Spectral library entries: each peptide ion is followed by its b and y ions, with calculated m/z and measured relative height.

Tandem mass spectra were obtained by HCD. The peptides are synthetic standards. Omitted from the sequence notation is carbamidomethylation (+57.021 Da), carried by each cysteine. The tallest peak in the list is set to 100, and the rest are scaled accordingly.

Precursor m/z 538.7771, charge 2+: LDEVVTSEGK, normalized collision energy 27
    147.113;1 y1
    204.134;10 y2
    229.118;67 b2
    310.666;4 y6^2+
    333.177;5 y3
    358.161;53 b3
    420.209;18 y4
    424.722;1 y8^2+
    457.229;19 b4
    521.257;54 y5
    556.298;4 b5
    620.325;100 y6
    657.345;1 b6
    719.393;47 y7
    848.436;71 y8
    963.463;54 y9

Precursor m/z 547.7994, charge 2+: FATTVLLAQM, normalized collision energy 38
    150.058;100 y1
    219.113;39 b2
    278.117;25 y2
    320.160;10 b3
    520.277;21 b5
    633.361;16 b6

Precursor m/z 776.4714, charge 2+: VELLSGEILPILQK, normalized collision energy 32
    147.113;4 y1
    229.118;100 b2
    275.171;9 y2
    342.202;64 b3
    388.255;18 y3
    455.286;5 b4
    501.340;1 y4
    542.318;2 b5
    549.332;1 y10^2+
    598.392;75 y5
    605.874;1 y11^2+
    662.416;1 y12^2+
    711.476;22 y6
    728.383;6 b7
    824.560;12 y7
    841.467;3 b8
    953.603;5 y8
    1010.624;23 y9
    1051.603;1 b10
    1097.656;43 y10
    1164.688;1 b11
    1210.741;12 y11
    1323.825;4 y12
    1452.867;1 y13

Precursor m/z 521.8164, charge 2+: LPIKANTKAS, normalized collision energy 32
    106.050;9 y1
    177.087;12 y2
    211.144;49 b2
    305.182;8 y3
    324.228;8 b3
    360.206;6 y7^2+
    406.230;5 y4
    416.748;7 y8^2+
    433.777;16 b8^2+
    452.323;4 b4
    465.274;100 y9^2+
    469.295;35 b9^2+
    520.273;7 y5
    523.360;7 b5
    591.310;32 y6
    637.403;8 b6
    719.405;50 y7
    738.451;10 b7
    832.489;29 y8
    929.541;19 y9